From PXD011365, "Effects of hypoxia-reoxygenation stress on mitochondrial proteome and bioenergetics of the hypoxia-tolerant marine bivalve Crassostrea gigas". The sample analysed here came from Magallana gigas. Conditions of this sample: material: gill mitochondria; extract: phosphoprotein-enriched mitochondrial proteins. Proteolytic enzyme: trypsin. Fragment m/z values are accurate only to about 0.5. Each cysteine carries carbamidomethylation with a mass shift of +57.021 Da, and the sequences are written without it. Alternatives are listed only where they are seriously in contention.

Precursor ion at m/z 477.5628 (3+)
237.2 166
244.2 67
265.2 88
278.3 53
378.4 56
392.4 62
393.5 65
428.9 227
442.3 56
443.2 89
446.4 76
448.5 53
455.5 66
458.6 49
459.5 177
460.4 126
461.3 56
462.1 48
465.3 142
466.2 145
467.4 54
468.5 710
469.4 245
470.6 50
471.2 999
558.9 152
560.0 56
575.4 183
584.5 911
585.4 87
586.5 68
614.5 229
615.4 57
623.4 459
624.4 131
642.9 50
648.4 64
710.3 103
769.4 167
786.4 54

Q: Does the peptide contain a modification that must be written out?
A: No, none.

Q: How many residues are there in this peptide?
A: The peptide is 12 residues long.

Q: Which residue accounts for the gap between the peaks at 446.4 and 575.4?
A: The two peaks differ by 129.0; this matches glutamate (E), residue mass 129.0.

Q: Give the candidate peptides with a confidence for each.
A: GKEMEAHIEQMK [0.99]

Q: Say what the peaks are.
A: 278.3 -> y2, 392.4 -> b7(2+), 393.5 -> y6(2+), 428.9 -> y7(2+), 446.4 -> b4, 558.9 -> y9(2+), 575.4 -> b5, 614.5 -> y10-18(2+), 623.4 -> y10(2+), 642.9 -> b11(2+), 648.4 -> y5

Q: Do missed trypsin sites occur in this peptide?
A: 1; cleavage was missed after K2.